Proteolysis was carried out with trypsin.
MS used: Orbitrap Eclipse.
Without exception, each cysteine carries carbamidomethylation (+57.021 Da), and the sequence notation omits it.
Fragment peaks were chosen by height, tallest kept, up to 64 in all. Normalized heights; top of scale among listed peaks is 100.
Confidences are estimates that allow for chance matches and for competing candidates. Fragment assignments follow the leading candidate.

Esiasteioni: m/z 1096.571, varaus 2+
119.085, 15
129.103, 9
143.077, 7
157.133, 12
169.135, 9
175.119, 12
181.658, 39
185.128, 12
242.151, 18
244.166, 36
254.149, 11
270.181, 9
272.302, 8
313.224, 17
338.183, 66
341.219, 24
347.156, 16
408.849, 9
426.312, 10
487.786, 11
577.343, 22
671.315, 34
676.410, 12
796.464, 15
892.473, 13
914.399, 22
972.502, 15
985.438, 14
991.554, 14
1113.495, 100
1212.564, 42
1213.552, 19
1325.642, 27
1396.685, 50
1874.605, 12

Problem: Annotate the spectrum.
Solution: 175.119 y1, 338.183 y2, 671.315 y5, 914.399 y8, 985.438 y9, 1113.495 y11, 1212.564 y12, 1325.642 y13, 1396.685 y14, 185.128 b2, 242.151 b3, 341.219 b4, 796.464 b9, 157.133 a2, 313.224 a4, 270.181 internal-IGV

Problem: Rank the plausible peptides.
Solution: AIGVLGGEVALVGAAGADFADYR (firm)

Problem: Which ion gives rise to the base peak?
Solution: m/z 1113.495 = y11; the last 11 residues (GAAGADFADYR), charge 1+.

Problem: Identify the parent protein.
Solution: Adenosine kinase (adoK, P9WID5), residues 56 to 78.

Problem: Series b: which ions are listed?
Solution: b2, b3, b4 and b9.

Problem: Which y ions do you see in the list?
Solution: y1, y2, y5, y8, y9, y11, y12, y13 and y14.